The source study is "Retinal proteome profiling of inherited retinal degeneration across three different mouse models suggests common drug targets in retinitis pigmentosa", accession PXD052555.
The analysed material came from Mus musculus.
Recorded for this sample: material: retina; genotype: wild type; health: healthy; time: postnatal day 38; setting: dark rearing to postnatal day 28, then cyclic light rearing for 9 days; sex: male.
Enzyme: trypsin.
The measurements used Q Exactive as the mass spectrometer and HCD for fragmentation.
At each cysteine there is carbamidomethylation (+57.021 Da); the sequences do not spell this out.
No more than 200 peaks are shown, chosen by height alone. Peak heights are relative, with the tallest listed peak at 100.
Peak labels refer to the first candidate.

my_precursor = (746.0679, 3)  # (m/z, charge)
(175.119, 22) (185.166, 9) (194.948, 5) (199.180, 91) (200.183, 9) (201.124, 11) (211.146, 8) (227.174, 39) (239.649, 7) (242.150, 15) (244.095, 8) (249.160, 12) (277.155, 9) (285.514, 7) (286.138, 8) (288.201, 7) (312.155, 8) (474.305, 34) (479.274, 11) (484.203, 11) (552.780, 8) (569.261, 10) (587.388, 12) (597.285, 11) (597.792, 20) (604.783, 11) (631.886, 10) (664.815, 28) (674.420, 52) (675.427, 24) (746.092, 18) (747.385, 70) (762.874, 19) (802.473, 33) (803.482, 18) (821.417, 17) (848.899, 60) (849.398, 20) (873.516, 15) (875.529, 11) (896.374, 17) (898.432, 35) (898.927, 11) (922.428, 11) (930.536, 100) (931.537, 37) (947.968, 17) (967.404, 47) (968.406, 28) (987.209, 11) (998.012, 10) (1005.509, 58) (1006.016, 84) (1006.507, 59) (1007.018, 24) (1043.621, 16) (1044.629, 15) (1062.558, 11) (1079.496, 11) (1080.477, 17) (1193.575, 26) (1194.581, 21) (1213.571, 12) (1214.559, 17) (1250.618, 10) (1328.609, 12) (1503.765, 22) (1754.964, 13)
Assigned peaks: 175.119 -> y1 | 288.201 -> y2 | 474.305 -> y4 | 587.388 -> y5 | 674.420 -> y6 | 802.473 -> y7 | 873.516 -> y8 | 930.536 -> y9 | 1043.621 -> y10 | 1503.765 -> y14 | 1005.509 -> y19^2 | 227.174 -> b2 | 1193.575 -> b11 | 597.285 -> b11^2 | 199.180 -> a2 | 201.124 -> int(SL) | 242.150 -> int(IQ) | 244.095 -> int(QD) | 286.138 -> int(DIG) | 200.183 -> a2 M+1 | 675.427 -> y6 M+1 | 803.482 -> y7 M+1 | 931.537 -> y9 M+1 | 1006.016 -> y19^2 M+1 | 1044.629 -> y10 M+1 | 1194.581 -> b11 M+1
Proposed peptides:
1. LIAGIQHGCQDIGAQSLSVLR [99%]
Molecular formula: C95H162N30O30S
Calculated monoisotopic mass: 2235.1794 Da
Error: +1.1 ppm
Share of listed intensity explained: 51%
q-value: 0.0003
Source protein: Inosine-5'-monophosphate dehydrogenase 1 (Impdh1, P50096)
Order not shown by the fragments: A3-H7, G8-D11, S18-V19